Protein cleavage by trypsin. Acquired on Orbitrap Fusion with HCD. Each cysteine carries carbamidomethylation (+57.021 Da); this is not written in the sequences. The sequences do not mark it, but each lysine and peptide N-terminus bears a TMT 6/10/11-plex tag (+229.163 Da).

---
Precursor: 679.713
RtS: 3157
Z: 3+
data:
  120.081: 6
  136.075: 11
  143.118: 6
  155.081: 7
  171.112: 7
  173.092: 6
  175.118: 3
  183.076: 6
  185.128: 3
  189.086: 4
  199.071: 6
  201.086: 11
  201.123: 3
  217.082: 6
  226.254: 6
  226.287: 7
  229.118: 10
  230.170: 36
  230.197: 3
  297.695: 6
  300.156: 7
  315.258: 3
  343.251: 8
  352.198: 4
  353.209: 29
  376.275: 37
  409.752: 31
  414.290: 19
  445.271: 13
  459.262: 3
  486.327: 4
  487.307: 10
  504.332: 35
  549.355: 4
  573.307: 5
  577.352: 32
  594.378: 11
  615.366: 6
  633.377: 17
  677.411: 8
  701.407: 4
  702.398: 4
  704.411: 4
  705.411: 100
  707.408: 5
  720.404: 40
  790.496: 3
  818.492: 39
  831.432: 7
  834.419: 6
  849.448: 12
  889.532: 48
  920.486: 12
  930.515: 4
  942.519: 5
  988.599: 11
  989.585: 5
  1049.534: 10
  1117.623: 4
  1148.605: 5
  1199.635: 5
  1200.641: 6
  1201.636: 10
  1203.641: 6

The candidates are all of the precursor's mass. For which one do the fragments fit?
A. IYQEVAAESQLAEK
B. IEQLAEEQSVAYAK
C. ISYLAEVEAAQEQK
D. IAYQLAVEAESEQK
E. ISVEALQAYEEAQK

D. Matches (b and y ions) = 2 for A, 2 for B, 4 for C, 15 for D and 4 for E.

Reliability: 99%
Matched peaks: 705.411 b4 | 889.532 b6 | 720.404 y4 | 818.492 b5 | 376.275 y1 | 230.170 intact tag | 504.332 y2 | 577.352 b3 | 414.290 b2 | 633.377 y3 | 849.448 y5 | 920.486 y6 | 988.599 b7 | 201.086 int. EA | 136.075 imm Y | 229.118 int. VE | 1049.534 y7 | 487.307 y2-NH3 | 343.251 b1 | 171.112 int. AV | 831.432 y5-H2O | 300.156 int. AVE | 143.118 int. AV-CO | 173.092 int. EA-CO | 615.366 y3-H2O | 217.082 int. ES | 183.076 int. EA-H2O | 199.071 int. ES-H2O | 1148.605 y8 | 549.355 a3 | 189.086 int. ES-CO | 352.198 y4-NH3^2 | 702.398 y4-H2O | 790.496 a5 | 315.258 a1 | 201.123 int. VE-CO | 185.128 int. LA